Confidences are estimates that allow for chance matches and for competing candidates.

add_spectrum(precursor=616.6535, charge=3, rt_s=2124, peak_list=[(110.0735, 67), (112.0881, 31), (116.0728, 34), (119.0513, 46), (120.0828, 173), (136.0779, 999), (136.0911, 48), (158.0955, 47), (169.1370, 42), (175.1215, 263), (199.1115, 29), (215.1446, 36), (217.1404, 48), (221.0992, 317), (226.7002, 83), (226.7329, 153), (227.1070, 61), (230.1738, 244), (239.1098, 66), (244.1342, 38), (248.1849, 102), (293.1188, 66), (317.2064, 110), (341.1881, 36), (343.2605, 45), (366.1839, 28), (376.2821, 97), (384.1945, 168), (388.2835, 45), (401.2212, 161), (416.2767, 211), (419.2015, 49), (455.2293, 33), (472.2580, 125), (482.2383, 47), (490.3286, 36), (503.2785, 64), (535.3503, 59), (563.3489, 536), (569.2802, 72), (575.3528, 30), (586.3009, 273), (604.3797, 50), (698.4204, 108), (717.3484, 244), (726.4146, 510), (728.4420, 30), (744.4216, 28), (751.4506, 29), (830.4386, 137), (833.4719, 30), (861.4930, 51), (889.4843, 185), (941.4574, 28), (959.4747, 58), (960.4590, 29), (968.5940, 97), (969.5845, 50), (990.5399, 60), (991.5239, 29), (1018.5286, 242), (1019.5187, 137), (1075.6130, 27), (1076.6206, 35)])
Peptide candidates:
1. (+229.16)-SVFYYEIMNAPER (0.99)
Modified residues: a TMT 6/10/11-plex tag on the N-terminus; Molecular formula: C82[13C]4H127N18[15N]O24S; Precursor error: +14.1 ppm; Bond coverage: 11 of 12; Neutral mass: 1846.939 Da
Assignments: 112.09: imm R-NH3, 120.08: imm F, 136.08: imm Y, 158.10: y_1-NH3, 175.12: y_1, 199.11: int. PE-CO, 227.11: int. PE, 230.17: intact tag, 293.12: int. YE, 317.21: b_1, 384.19: y_3-NH3, 388.28: a_2, 401.22: y_3, 416.28: b_2, 455.23: y_4-NH3, 472.26: y_4, 535.35: a_3, 563.35: b_3, 569.28: y_5-NH3, 586.30: y_5, 698.42: a_4, 717.35: y_6, 726.41: b_4, 830.44: y_7, 861.49: a_5, 889.48: b_5, 941.46: y_8-H2O, 959.47: y_8, 990.54: a_6, 1018.53: b_6, 1019.52: b_6 13C

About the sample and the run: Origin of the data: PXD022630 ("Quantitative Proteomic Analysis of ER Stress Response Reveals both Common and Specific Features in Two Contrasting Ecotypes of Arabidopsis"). Sample source (organism): Arabidopsis thaliana. Recorded for this sample: material: whole seedlings. Peptides were generated by digestion with trypsin. Acquisition: HCD on Q Exactive.